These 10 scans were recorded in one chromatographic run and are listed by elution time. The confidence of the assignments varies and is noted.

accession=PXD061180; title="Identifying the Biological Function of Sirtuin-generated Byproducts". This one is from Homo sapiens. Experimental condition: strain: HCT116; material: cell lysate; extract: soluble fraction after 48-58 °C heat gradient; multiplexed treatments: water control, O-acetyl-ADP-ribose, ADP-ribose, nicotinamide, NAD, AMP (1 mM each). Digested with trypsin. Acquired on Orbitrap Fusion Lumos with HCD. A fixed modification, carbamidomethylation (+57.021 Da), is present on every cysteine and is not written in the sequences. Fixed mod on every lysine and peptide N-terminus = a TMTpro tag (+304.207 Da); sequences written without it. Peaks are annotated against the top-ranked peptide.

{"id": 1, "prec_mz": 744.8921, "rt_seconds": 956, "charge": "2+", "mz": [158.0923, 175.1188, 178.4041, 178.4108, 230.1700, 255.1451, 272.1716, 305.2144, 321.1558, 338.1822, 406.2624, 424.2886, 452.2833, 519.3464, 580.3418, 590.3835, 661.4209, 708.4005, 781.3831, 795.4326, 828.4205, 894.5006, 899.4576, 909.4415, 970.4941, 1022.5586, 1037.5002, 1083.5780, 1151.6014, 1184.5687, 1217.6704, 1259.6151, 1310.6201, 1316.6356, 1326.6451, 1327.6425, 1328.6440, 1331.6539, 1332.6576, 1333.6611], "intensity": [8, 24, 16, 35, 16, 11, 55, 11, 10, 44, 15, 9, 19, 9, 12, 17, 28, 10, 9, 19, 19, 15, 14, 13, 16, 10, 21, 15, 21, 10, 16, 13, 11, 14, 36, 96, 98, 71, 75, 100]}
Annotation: 158.09 -> y1-NH3 | 175.12 -> y1 | 305.21 -> cleaved tag | 321.16 -> y2-NH3 | 338.18 -> y2 | 424.29 -> a1 | 452.28 -> b1 | 580.34 -> b2 | 708.40 -> b3 | 781.38 -> y6 | 795.43 -> b4 | 894.50 -> b5 | 909.44 -> y7 | 1022.56 -> b6 | 1037.50 -> y8 | 1151.60 -> b7
Shortlist: {"FQQSVQEYR": 0.99}
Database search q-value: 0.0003
Precursor neutral mass: 1487.770 Da
Residues the ladder does not order: none

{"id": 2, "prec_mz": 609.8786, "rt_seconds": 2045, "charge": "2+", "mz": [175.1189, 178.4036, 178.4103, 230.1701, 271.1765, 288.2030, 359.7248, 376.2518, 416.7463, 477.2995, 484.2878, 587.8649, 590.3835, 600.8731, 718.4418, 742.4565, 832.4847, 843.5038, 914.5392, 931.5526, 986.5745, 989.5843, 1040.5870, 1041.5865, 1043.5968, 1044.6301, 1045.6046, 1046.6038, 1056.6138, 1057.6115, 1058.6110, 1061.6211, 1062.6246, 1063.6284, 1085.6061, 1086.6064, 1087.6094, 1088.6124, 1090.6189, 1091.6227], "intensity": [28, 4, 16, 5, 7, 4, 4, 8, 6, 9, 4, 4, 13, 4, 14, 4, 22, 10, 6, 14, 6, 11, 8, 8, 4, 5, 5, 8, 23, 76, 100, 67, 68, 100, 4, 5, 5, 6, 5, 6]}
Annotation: 175.12 -> y1 | 271.18 -> y2-NH3 | 288.20 -> y2 | 376.25 -> b1 | 477.30 -> b2 | 484.29 -> y4-NH3 | 590.38 -> b3 | 600.87 -> p-H2O++ | 718.44 -> b4 | 742.46 -> y6 | 832.48 -> b5 | 843.50 -> y7 | 931.55 -> b6 | 1044.63 -> b7
Shortlist: {"ATLQNVLR": 0.99}
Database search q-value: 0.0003
Precursor neutral mass: 1217.743 Da
Residues the ladder does not order: none

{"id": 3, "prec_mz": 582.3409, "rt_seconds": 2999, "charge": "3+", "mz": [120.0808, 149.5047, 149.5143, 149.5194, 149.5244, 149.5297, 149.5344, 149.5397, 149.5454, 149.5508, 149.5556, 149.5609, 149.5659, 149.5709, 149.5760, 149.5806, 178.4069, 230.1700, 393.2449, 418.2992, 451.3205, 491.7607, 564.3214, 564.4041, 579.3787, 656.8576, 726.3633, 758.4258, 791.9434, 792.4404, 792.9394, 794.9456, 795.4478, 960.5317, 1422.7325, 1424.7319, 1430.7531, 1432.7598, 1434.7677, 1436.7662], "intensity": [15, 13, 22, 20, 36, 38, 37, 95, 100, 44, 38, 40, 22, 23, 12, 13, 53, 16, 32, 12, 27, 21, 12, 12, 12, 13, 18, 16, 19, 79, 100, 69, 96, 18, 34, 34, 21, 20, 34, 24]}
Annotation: -
Shortlist: no reliable match
Precursor neutral mass: 1744.001 Da

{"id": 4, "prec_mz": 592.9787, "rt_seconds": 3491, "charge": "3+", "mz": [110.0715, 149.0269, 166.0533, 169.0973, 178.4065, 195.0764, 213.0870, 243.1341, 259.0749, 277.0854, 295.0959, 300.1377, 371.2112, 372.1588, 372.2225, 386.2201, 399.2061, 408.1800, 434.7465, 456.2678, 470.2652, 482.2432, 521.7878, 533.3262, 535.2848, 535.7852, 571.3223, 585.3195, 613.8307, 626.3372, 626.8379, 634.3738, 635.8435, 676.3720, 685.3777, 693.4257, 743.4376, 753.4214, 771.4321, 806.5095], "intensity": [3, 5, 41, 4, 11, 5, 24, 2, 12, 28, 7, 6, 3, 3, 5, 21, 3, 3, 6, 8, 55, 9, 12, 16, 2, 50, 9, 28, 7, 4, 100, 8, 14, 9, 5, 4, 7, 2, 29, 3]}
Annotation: 110.07 -> H immonium | 166.05 -> y1 | 169.10 -> int. PA | 243.13 -> int. LE | 277.09 -> y2-H2O | 295.10 -> y2 | 300.14 -> int. PAM | 386.22 -> b4++ | 399.21 -> int. PAMV | 408.18 -> y3 | 434.75 -> b5++ | 470.27 -> b6++ | 533.33 -> b2 | 535.79 -> b7++ | 585.32 -> b8++ | 626.84 -> b9-H2O++ | 634.37 -> b3 | 635.84 -> b9++ | 676.37 -> b10-H2O++ | 685.38 -> b10++ | 743.44 -> a4 | 753.42 -> b4-H2O | 771.43 -> b4
Shortlist: {"LDTHPAMVTVLEM[Oxidation]": 0.99}
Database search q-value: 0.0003
Precursor neutral mass: 1775.914 Da
Residues the ladder does not order: L1-D2

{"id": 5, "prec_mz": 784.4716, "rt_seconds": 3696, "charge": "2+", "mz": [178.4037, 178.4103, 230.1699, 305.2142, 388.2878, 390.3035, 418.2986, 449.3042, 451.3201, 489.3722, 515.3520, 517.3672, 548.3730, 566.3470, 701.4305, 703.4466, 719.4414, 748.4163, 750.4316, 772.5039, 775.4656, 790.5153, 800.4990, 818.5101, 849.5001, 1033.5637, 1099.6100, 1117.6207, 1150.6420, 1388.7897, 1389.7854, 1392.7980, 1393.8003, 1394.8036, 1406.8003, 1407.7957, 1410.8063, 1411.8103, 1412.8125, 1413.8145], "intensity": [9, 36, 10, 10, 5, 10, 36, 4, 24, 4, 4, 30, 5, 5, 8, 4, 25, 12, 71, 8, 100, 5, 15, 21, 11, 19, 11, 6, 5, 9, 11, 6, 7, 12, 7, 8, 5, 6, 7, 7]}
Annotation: 305.21 -> cleaved tag | 390.30 -> a1 | 418.30 -> b1 | 451.32 -> y1 | 489.37 -> a2 | 517.37 -> b2 | 566.35 -> y2 | 701.43 -> b3-H2O | 719.44 -> b3 | 750.43 -> y4 | 775.47 -> p-H2O++ | 790.52 -> a4 | 800.50 -> b4-H2O | 818.51 -> b4 | 849.50 -> y5 | 1033.56 -> y6-H2O | 1099.61 -> b7-H2O | 1117.62 -> b7 | 1150.64 -> y7
Shortlist: {"LVW[Oxidation]VPSDK": 0.90}
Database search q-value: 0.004
Precursor neutral mass: 1566.929 Da
Residues the ladder does not order: P5-S6

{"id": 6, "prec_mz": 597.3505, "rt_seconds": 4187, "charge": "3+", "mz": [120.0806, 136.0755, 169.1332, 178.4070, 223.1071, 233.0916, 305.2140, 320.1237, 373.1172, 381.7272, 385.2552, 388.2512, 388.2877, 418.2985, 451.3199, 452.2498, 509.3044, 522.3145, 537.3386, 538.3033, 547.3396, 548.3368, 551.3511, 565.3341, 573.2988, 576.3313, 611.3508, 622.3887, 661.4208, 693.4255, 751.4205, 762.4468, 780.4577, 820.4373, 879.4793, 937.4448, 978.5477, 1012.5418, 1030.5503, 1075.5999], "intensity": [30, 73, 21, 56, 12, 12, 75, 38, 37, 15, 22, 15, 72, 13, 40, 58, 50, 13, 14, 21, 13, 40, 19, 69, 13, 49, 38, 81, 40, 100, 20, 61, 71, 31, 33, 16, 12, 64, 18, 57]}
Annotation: -
Shortlist: no peptide assigned
Precursor neutral mass: 1789.030 Da

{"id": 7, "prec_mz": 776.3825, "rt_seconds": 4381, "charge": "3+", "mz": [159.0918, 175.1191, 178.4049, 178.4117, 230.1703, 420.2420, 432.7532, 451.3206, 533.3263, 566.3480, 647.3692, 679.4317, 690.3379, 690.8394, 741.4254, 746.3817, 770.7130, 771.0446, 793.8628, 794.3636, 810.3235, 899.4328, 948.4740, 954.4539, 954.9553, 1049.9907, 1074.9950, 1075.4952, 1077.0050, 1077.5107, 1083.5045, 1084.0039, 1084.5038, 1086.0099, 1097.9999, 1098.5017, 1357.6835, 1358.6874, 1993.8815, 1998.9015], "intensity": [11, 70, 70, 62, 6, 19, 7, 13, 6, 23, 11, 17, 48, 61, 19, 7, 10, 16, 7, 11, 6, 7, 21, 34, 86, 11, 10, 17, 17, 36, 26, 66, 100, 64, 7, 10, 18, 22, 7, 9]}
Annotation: 159.09 -> W immonium | 175.12 -> y1 | 420.24 -> b1 | 533.33 -> b2 | 647.37 -> b3 | 741.43 -> y6 | 770.71 -> p-NH3+++ | 771.04 -> p-NH3+++ 13C | 954.45 -> y15++ | 1357.68 -> y11 | 1358.69 -> y11 13C
Shortlist: {"DINWDSSQWQPLIQDR plus a sodium ion in place of a proton (+21.982 Da), site not determined": 0.40, "another sequence or form": 0.60}
Precursor neutral mass: 2326.126 Da

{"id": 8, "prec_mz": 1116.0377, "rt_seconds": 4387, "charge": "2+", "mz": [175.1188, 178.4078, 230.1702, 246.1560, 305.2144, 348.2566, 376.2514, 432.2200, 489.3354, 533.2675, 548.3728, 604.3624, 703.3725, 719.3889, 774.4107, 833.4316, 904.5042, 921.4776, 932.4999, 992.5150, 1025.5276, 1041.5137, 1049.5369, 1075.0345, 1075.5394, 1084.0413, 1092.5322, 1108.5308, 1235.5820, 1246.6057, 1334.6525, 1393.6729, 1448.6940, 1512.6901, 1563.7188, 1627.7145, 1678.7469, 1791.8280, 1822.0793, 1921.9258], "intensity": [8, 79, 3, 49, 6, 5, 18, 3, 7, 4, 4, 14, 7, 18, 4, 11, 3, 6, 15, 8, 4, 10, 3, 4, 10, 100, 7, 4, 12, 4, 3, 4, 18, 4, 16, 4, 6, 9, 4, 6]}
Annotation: 175.12 -> y1 | 246.16 -> y2 | 305.21 -> cleaved tag | 348.26 -> a1 | 376.25 -> b1 | 432.22 -> y4 | 489.34 -> b2 | 533.27 -> y5 | 604.36 -> b3 | 703.37 -> y7 | 719.39 -> b4 | 774.41 -> y8 | 833.43 -> b5 | 904.50 -> a6 | 921.48 -> y9 | 932.50 -> b6 | 992.52 -> y10 | 1084.04 -> p-CH4SO++ | 1092.53 -> b7 | 1235.58 -> y12-CH4SO | 1246.61 -> b9-CH4SO | 1334.65 -> y13-CH4SO | 1393.67 -> b10-CH4SO | 1448.69 -> y14-CH4SO | 1512.69 -> y14 | 1563.72 -> y15-CH4SO | 1627.71 -> y15 | 1678.75 -> y16-CH4SO | 1791.83 -> y17-CH4SO | 1921.93 -> b16-CH4SO
Shortlist: {"ALDDNVCM[Oxidation]AFAGLTADAR": 0.99}
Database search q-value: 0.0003
Precursor neutral mass: 2230.061 Da
Residues the ladder does not order: G12-L13, A15-D16

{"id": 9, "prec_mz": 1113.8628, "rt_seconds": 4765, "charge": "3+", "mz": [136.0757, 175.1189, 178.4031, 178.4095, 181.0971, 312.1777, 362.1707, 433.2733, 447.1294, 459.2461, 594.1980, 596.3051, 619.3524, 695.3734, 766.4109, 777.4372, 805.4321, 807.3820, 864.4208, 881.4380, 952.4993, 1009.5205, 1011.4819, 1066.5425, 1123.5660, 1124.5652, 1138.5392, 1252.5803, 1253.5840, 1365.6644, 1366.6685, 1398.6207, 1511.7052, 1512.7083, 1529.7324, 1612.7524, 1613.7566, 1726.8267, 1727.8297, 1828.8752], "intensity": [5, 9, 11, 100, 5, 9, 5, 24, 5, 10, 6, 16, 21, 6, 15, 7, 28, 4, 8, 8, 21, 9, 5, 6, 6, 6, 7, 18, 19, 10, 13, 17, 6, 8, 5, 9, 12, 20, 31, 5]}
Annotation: 136.08 -> Y immonium | 175.12 -> y1 | 312.18 -> y2 | 362.17 -> int. PTY | 433.27 -> b1 | 459.25 -> y3 | 596.31 -> y4 | 619.35 -> b2 | 695.37 -> y5 | 766.41 -> y6 | 777.44 -> a3 | 805.43 -> b3 | 881.44 -> y7 | 952.50 -> b4 | 1009.52 -> b5 | 1066.54 -> b6 | 1123.57 -> b7 | 1124.57 -> b7 13C | 1138.54 -> y9 | 1252.58 -> y10 | 1253.58 -> y10 13C | 1365.66 -> y11 | 1366.67 -> y11 13C | 1398.62 -> b9 | 1511.71 -> b10 | 1512.71 -> b10 13C | 1612.75 -> b11 | 1613.76 -> b11 13C | 1726.83 -> y14 | 1727.83 -> y14 13C
Shortlist: {"QWWFGGGCDLTPTYLNQEDAVHFHR via the M+1 peak": 0.80, "another sequence or form": 0.20}
Precursor neutral mass: 3338.567 Da (M+1 peak)

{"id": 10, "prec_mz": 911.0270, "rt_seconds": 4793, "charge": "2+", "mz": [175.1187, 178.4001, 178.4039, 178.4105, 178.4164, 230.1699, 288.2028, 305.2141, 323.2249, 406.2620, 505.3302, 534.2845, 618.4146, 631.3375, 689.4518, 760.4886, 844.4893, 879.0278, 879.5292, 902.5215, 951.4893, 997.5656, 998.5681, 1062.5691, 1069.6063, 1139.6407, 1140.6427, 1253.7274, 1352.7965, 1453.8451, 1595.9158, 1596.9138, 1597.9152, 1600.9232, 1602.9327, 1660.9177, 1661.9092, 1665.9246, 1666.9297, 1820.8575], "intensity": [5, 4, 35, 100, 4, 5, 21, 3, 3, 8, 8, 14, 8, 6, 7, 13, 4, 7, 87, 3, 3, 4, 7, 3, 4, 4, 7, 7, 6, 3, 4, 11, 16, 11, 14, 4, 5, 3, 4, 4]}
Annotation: 175.12 -> y1 | 288.20 -> y2 | 305.21 -> cleaved tag | 406.26 -> b1 | 505.33 -> b2 | 618.41 -> b3 | 689.45 -> b4 | 760.49 -> b5 | 879.03 -> p-CH4SO++ | 902.52 -> p-NH3++ | 997.57 -> y9-CH4SO | 1139.64 -> y11-CH4SO
Shortlist: {"TVLAAPLLM[Oxidation]STDLR": 0.98}
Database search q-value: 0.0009
Precursor neutral mass: 1820.039 Da
Residues the ladder does not order: P6-D12